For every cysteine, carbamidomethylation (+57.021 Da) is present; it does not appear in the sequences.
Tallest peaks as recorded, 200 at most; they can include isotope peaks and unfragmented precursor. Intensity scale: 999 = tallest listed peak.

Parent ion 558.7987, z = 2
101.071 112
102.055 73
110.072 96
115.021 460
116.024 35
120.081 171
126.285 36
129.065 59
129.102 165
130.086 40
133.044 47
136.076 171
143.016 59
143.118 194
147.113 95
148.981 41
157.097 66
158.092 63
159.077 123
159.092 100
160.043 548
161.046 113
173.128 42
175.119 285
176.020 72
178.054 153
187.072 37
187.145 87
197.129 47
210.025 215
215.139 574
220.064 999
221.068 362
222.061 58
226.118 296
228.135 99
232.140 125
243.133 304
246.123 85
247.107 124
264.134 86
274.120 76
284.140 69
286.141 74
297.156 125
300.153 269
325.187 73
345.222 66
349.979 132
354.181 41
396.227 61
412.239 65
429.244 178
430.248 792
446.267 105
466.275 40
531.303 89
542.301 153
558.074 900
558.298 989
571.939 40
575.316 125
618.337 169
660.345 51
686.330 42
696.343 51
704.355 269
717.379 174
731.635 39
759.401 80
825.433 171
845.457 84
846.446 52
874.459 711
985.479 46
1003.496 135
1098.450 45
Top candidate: IEGLEETLGR, probability 99%
Precursor error: +0.5 ppm | Intensity explained: 25% | Bond coverage: 9 of 9 | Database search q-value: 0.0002 | Order taken from the database: none
Peak assignments:
102.055  imm(E)
158.092  y1-NH3
175.119  y1
215.139  a2
232.140  y2
243.133  b2
300.153  b3
345.222  y3
429.244  y4-NH3
446.267  y4
575.316  y5
704.355  y6
874.459  y8
985.479  y9-H2O
1003.496  y9

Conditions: Proteolysis: trypsin. The mass spectrometer was Orbitrap Fusion. Processing: isotope clusters collapsed and converted to charge 1; other peaks left as measured.